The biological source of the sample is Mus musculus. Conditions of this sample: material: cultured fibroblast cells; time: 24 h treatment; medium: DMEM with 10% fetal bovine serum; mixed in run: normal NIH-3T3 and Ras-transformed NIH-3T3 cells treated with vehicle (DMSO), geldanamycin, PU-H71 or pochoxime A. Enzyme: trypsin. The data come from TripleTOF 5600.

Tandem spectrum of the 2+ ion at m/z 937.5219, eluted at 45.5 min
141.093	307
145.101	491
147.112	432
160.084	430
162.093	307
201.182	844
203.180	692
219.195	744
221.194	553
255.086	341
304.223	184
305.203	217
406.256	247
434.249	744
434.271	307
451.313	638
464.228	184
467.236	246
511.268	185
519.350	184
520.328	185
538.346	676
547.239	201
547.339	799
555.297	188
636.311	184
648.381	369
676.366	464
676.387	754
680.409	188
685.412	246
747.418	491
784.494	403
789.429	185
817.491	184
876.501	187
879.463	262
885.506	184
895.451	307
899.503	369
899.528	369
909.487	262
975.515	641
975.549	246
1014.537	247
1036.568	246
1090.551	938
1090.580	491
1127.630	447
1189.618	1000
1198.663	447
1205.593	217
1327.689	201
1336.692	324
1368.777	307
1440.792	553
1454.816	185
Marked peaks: 451.313 = y1, 538.346 = y2, 685.412 = y3, 784.494 = y4, 899.503 = y5, 1014.537 = y6, 1127.630 = y7, 1198.663 = y8, 1327.689 = y9, 1440.792 = y10, 434.249 = b1, 547.339 = b2, 676.387 = b3, 747.418 = b4, 975.515 = b6, 1090.551 = b7, 1189.618 = b8, 1336.692 = b9, 406.256 = a1, 519.350 = a2, 648.381 = a3
Best match: [+304.2054]-ELEALDDVFSK[+304.2054] (confidence 99%)
Chemical formula: C70[13C]14H136N18[15N]2O27 | Calculated monoisotopic mass: 1873.0294 Da | Precursor error: -0.1 ppm | Explained intensity: 48% | Cleavages seen: 10 of 10 | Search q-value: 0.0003 | Protein match: Neudesin (Nenf, Q9CQ45) | Protein's organism: Mus musculus | Measured neutral mass: 1873.029 Da | Stretches of unproven order: none